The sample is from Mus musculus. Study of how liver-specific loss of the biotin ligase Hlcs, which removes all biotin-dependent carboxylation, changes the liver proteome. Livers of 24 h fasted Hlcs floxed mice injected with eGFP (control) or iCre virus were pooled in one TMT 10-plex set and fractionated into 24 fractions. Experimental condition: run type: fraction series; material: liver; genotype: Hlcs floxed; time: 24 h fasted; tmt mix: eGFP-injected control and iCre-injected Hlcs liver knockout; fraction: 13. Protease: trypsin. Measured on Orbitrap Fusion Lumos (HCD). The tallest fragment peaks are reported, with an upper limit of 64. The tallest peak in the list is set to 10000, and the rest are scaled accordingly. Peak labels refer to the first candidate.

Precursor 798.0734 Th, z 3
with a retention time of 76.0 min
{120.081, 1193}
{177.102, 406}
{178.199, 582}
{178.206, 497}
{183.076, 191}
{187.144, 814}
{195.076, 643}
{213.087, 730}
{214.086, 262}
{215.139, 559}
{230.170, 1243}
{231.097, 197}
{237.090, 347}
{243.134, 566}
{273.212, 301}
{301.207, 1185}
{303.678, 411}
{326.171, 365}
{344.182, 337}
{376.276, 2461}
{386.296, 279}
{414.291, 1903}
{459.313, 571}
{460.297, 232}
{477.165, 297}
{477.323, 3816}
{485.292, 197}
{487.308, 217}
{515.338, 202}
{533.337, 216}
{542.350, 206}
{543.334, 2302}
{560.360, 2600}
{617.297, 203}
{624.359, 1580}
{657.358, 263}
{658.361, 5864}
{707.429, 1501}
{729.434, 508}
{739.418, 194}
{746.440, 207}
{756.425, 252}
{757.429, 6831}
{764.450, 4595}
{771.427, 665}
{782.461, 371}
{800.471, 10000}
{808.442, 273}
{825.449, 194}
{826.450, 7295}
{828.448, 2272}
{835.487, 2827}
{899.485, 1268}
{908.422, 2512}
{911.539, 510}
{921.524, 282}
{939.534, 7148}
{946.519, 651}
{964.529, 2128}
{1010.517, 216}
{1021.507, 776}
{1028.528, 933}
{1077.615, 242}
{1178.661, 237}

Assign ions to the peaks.
y1 376.276
y2 477.323
y3 624.359
y4 771.427
y5 828.448
y6 899.485
y7 1028.528
y14(3+) 617.297
b1 301.207
b2 414.291
b3 543.334
b4 658.361
b5 757.429
b6 908.422
b7 1021.507
y2-H2O 459.313
y2-NH3 460.297
y3-CH4SO 560.360
y3-H2O(2+) 303.678
y4-CH4SO 707.429
y5-CH4SO 764.450
y6-CH4SO 835.487
y7-CH4SO 964.529
y7-H2O 1010.517
y8-CH4SO 1077.615
y9-CH4SO 1178.661
b5-H2O 739.418
a1 273.212
a2 386.296
a3 515.338
a5 729.434
int TI-CO 187.144
int ET-H2O 213.087
int TI 215.139
int ET 231.097
int LE 243.134
int IET-H2O 326.171
int IET 344.182
F immonium 120.081
intact tag 230.170

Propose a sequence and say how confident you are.
(+229.16)-ALEDVC(+47.98)IETIEAGFM(+15.99)TK(+229.16) (90%)